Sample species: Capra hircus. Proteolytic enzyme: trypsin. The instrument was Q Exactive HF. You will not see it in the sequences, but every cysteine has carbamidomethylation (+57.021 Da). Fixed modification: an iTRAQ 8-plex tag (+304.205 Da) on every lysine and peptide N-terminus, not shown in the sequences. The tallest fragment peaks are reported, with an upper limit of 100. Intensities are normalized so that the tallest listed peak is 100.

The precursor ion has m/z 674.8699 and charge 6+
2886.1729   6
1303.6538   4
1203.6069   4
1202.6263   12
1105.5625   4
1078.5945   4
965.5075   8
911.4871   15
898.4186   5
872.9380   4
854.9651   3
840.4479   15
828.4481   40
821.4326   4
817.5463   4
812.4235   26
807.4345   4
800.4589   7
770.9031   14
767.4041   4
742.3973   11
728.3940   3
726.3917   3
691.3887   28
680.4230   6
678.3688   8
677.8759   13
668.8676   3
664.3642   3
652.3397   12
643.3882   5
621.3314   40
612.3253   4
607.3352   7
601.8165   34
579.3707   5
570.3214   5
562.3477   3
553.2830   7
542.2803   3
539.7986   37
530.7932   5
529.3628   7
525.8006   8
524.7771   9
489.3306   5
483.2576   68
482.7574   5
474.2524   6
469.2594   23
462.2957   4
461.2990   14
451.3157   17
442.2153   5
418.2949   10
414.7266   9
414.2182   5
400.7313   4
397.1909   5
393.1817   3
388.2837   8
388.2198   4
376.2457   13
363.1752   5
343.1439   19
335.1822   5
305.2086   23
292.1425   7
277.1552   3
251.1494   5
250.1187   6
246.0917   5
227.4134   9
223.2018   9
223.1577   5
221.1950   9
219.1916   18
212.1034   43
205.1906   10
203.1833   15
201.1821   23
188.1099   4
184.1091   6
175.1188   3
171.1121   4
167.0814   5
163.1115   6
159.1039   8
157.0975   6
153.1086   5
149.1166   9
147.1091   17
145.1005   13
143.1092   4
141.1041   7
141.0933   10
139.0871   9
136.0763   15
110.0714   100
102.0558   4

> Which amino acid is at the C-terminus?
Lysine, i.e. K.

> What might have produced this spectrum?
ALSDHHIYLEGTLLKPNMVTPGHACTQK, 0.99

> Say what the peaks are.
y1 at 451.32; y2 at 579.37; y3 at 680.42; y4 at 840.45; y5 at 911.49; y6^2+ at 524.78; y7 at 1105.56; y7^2+ at 553.28; y8 at 1202.63; y8^2+ at 601.82; y9 at 1303.65; y9^2+ at 652.34; y11^2+ at 767.40; y13^2+ at 872.94; y14^3+ at 726.39; b1 at 376.25; b2 at 489.33; b4 at 691.39; b5 at 828.45; b5^2+ at 414.73; b6 at 965.51; b6^2+ at 483.26; b7 at 1078.59; b7^2+ at 539.80; b8^2+ at 621.33; b9^2+ at 677.88; b10^2+ at 742.40; b11^2+ at 770.90; b12^2+ at 821.43; y2-NH3 at 562.35; b6-H2O^2+ at 474.25; b7-H2O^2+ at 530.79; b8-H2O^2+ at 612.33; b9-H2O^2+ at 668.87; b12-H2O^2+ at 812.42; a5 at 800.46; internal PN-CO at 184.11; internal PN at 212.10; internal NM at 246.09; internal HI at 251.15; internal IY at 277.16; internal PNM at 343.14; internal PGHA at 363.18; imm(E) at 102.06; imm(H) at 110.07; imm(Y) at 136.08; cleaved tag at 305.21

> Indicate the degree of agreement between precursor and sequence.
-2.4 ppm, based on a calculated m/z of 674.8715.

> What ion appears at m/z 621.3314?
You are looking at b8^2+ at m/z 621.3314, which corresponds to the first 8 residues (ALSDHHIY), charge 2+.